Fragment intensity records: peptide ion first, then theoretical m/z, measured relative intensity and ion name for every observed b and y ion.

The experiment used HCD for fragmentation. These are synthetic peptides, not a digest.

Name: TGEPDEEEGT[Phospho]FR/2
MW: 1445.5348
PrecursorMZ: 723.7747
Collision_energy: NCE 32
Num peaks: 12
159.076 69 b2
175.119 14 y1
288.119 43 b3
322.187 44 y2
500.199 5 b5
560.223 12 y4
580.219 100 y9++
689.265 9 y5
818.308 8 y6
887.326 6 b8
947.351 14 y7
1159.430 54 y9

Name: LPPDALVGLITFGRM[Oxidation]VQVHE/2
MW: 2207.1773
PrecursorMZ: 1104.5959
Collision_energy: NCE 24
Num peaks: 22
148.060 6 y1
211.144 8 b2
285.119 55 y2
384.188 17 y3
512.246 14 y4
607.345 5 b6
706.413 18 b7
799.442 5 b15++
893.488 22 y16++
913.006 5 b17++
962.540 26 b18++
971.473 9 y8
989.603 10 b10
999.527 24 y18++
1031.069 100 b19++
1048.054 13 y19++
1219.589 16 y10
1332.673 7 y11
1502.778 9 y13
1696.945 5 b16
1825.004 6 b17
1924.073 12 b18

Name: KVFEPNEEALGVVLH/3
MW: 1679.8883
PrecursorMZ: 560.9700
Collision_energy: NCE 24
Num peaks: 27
156.077 15 y1
228.171 2 b2
269.161 10 y2
319.205 14 y6++
354.724 3 y7++
358.192 2 b6++
368.229 13 y3
375.239 5 b3
422.714 8 b7++
467.298 12 y4
487.235 18 b8++
504.282 23 b4
522.753 33 b9++
524.319 100 y5
579.295 8 b10++
589.314 8 y11++
607.806 5 b11++
637.403 31 y6
657.340 2 b12++
708.440 22 y7
715.377 9 b6
837.483 7 y8
844.420 15 b7
966.525 2 y9
973.463 14 b8
1044.500 35 b9
1214.605 1 b11

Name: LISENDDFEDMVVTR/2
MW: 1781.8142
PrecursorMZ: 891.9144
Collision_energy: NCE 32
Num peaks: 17
175.119 18 y1
227.175 45 b2
276.167 31 y2
314.207 13 b3
375.235 43 y3
474.303 21 y4
605.344 60 y5
720.371 46 y6
849.413 53 y7
996.482 66 y8
1111.509 58 y9
1178.485 2 b10
1226.536 46 y10
1340.579 55 y11
1469.621 19 y12
1556.653 100 y13
1669.737 2 y14

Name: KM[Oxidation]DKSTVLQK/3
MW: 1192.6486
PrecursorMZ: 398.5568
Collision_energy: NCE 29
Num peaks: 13
147.113 60 y1
275.171 37 y2
354.173 9 b6++
388.255 100 y3
391.165 26 b3
460.250 9 b8++
487.324 63 y4
519.260 20 b4
524.279 11 b9++
533.284 26 y9++
588.372 31 y5
675.404 23 y6
806.408 9 b7

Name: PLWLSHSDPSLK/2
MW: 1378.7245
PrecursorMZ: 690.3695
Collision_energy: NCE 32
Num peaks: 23
147.113 21 y1
211.144 29 b2
260.197 14 y2
347.229 7 y3
397.223 25 b3
444.282 100 y4
468.732 4 b8++
510.307 9 b4
559.309 4 y5
585.301 13 y10++
597.340 4 b5
641.843 3 y11++
646.341 12 y6
734.398 5 b6
783.400 13 y7
821.430 4 b7
870.432 40 y8
936.457 33 b8
983.516 21 y9
1120.542 4 b10
1169.595 22 y10
1233.626 5 b11
1282.679 3 y11

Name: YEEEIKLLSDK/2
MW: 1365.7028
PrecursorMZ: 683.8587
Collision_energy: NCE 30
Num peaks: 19
147.113 43 y1
262.140 16 y2
293.113 81 b2
349.172 32 y3
422.156 20 b3
462.256 22 y4
537.806 51 y9++
551.198 26 b4
575.340 33 y5
602.327 52 y10++
664.282 12 b5
703.435 49 y6
816.519 38 y7
905.461 18 b7
945.562 41 y8
1018.546 18 b8
1074.604 100 y9
1203.647 16 y10
1220.604 11 b10

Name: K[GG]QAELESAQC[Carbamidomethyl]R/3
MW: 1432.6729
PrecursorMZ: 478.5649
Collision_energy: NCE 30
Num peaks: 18
175.119 12 y1
232.108 4 y3++
267.626 4 y4++
311.142 9 y5++
335.150 20 y2
342.687 4 b5++
371.204 10 b2
407.209 3 b6++
442.241 8 b3
463.208 56 y3
534.245 40 y4
571.283 52 b4
596.275 5 y10++
621.277 100 y5
684.367 43 b5
750.320 23 y6
813.410 9 b6
863.404 3 y7

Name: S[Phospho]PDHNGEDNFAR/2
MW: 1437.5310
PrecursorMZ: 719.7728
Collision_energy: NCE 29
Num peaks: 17
175.119 6 y1
246.156 1 y2
393.224 1 y3
507.267 11 y4
517.144 3 b4
530.234 100 y9++
587.747 13 y10++
622.294 6 y5
631.187 2 b5
636.274 34 y11++
751.337 2 y6
808.358 16 y7
817.251 1 b7
922.401 21 y8
932.278 1 b8
1059.460 15 y9
1174.487 1 y10

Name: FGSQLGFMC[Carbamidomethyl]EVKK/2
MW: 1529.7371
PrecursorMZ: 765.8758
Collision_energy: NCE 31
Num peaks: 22
147.113 18 y1
205.097 17 b2
275.208 16 y2
292.129 7 b3
374.276 8 y3
420.188 14 b4
471.233 2 y7++
503.319 4 y4
533.272 11 b5
556.286 3 y9++
590.293 3 b6
620.315 5 y10++
663.349 12 y5
663.831 11 y11++
737.362 12 b7
794.390 20 y6
868.402 3 b8
941.458 18 y7
998.480 100 y8
1111.564 39 y9
1326.654 4 y11
1384.639 7 b12

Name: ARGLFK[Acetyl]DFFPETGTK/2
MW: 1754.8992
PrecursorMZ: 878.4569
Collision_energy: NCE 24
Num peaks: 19
147.113 8 y1
228.146 5 b2
248.160 8 y2
305.182 16 y3
406.230 46 y4
632.325 100 y6
715.425 5 b6
779.393 17 y7
805.404 13 b14++
830.452 58 b7
926.462 47 y8
977.520 23 b8
1041.489 12 y9
1124.589 97 b9
1350.684 48 b11
1451.732 14 b12
1508.753 14 b13
1528.768 7 y13
1609.801 15 b14

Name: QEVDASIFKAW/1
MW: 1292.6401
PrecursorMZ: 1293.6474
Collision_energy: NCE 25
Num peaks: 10
404.229 15 y3
543.241 16 b5
551.298 21 y4
630.273 15 b6
664.382 14 y5
743.357 18 b7
822.451 24 y7
890.425 27 b8
1018.520 22 b9
1089.557 100 b10

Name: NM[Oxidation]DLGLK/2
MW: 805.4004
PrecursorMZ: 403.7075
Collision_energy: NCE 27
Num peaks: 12
147.113 58 y1
260.197 16 y2
262.086 24 b2
317.218 65 y3
346.686 6 y6++
377.113 11 b3
430.302 93 y4
490.197 1 b4
545.329 100 y5
547.218 5 b5
660.302 1 b6
692.365 30 y6

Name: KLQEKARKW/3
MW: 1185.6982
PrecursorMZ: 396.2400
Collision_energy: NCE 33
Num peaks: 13
205.097 6 y1
242.186 4 b2
333.192 6 y2
344.716 9 y5++
427.764 11 b7++
473.267 17 y7++
489.293 9 y3
491.811 5 b8++
529.809 100 y8++
560.330 47 y4
688.425 27 y5
817.468 52 y6
945.526 8 y7